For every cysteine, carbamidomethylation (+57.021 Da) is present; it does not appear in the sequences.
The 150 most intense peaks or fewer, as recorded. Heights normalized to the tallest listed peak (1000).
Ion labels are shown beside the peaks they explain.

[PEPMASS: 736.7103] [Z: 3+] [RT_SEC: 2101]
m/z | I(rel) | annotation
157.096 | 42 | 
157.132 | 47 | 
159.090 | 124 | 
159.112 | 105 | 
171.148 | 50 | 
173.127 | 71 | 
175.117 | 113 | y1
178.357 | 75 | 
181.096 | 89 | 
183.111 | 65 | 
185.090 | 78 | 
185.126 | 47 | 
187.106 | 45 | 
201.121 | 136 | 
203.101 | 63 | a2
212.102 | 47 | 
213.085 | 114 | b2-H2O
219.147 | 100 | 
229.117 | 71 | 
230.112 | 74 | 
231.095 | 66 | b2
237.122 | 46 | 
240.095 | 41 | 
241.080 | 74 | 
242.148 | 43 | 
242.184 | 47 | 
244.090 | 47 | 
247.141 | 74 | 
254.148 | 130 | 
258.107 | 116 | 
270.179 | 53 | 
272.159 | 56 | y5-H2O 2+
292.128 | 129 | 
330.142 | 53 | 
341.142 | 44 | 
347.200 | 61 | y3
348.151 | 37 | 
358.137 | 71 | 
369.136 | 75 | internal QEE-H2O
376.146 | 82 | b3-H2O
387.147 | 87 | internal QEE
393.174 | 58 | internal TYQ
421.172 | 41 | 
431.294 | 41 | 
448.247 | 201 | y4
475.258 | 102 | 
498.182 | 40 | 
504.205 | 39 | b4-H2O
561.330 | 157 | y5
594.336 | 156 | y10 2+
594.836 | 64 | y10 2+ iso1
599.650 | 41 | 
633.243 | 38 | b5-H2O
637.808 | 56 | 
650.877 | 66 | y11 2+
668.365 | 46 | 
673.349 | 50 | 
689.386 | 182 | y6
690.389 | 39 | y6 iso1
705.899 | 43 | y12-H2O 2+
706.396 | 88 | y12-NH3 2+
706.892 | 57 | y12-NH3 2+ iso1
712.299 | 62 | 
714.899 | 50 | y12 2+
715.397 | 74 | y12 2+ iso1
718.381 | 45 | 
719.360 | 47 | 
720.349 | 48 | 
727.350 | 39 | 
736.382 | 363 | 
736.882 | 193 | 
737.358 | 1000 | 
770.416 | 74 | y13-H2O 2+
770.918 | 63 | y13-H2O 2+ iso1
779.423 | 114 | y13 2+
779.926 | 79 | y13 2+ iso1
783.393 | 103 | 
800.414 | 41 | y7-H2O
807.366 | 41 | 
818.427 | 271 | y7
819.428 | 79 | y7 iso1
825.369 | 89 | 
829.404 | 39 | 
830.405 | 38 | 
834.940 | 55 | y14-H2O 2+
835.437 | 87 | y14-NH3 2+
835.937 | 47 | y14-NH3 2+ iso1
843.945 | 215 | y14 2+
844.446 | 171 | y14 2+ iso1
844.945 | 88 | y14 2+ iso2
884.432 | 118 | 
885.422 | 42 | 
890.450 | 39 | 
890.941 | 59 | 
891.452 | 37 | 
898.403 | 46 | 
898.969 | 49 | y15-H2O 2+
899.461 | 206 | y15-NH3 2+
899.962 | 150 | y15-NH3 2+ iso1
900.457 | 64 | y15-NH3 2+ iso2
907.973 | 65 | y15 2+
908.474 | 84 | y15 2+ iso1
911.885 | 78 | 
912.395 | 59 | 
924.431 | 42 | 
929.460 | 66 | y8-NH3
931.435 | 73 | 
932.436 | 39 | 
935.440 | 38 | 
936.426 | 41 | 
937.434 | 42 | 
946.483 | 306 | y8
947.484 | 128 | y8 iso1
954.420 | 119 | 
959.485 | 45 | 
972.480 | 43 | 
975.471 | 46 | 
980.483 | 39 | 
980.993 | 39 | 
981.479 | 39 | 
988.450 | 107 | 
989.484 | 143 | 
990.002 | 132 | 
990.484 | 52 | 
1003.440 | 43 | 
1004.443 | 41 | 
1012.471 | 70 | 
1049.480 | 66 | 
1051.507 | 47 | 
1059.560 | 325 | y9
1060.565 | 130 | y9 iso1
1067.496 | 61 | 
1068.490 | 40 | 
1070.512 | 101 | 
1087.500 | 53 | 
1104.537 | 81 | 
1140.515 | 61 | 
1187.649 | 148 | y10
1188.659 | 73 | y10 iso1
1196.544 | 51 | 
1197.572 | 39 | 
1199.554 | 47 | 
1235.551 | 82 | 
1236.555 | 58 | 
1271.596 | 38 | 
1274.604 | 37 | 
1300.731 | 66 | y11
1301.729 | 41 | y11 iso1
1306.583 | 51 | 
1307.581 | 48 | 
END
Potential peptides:
#1 ETYQEEQLKLQEQITTAR (prob. 99%)
Mods: none | Chemical formula: C94H154N26O35 | Mass error: +0.9 ppm | Intensity explained: 42% | Cleavages seen: 15 of 17 | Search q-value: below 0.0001 | Precursor neutral mass: 2207.109 Da | Order taken from the database: E1-T2, T16-A17

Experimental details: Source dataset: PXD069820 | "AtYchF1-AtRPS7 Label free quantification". The sample originates from Arabidopsis thaliana. Label-free proteomics of Arabidopsis seedlings overexpressing AtYchF1 or AtRPS7 in their respective knockdown mutant backgrounds. Lines expressing interaction-deficient mutant forms are included to assess the functional significance of the YchF1–RPS7 interaction, with Columbia wild type as a control. Experimental condition: material: whole seedlings; time: 11 days old. Digestion protease: trypsin. Acquired on Orbitrap Fusion Lumos with HCD.